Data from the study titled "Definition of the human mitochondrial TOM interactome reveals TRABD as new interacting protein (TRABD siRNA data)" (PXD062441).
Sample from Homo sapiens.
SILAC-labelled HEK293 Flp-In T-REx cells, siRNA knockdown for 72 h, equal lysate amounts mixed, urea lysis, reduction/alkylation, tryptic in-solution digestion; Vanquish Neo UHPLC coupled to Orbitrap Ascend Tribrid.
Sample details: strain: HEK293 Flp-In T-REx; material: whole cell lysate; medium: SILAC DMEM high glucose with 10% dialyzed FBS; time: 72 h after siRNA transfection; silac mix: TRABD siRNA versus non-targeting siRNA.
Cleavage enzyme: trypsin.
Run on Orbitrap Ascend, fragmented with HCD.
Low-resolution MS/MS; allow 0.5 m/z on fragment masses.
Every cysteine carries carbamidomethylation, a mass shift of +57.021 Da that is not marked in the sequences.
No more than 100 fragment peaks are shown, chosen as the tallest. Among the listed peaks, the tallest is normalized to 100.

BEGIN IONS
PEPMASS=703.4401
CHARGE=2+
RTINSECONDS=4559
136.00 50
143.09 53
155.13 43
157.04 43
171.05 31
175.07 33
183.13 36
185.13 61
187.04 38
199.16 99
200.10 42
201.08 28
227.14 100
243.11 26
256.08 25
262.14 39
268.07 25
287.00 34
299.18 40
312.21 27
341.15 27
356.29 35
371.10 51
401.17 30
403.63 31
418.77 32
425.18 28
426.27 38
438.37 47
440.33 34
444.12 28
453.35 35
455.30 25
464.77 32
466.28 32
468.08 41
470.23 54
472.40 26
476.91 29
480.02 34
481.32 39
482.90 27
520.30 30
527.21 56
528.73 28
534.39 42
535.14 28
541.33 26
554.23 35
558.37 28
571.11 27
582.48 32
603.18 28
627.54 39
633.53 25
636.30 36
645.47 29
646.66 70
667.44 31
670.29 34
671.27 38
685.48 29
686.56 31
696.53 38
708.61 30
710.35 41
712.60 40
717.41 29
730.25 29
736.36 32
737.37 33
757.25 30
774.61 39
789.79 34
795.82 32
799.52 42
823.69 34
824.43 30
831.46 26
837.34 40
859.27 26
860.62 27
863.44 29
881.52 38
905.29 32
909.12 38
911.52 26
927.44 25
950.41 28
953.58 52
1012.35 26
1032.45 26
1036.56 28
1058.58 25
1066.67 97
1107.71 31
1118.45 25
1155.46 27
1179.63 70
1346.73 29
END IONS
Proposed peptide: LLILEQLLDSIK(+8) (99%)
Mods: a heavy SILAC label on K12
Calculated mass: 1404.8683 Da
Bonds covered: 8 of 11
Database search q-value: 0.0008
Protein match: HEAT repeat-containing protein 5A (HEATR5A, Q86XA9)
Precursor neutral mass: 1404.866 Da
Residues the ladder does not order: D9-S10
Peaks accounted for:
155.13  y(1)+
199.16  a(2)+
227.14  b(2)+
268.07  y(2)+
312.21  a(3)+
453.35  b(4)+
470.23  y(4)+
582.48  b(5)+
696.53  y(6)+
710.35  b(6)+
824.43  y(7)+
953.58  y(8)+
1066.67  y(9)+
1179.63  y(10)+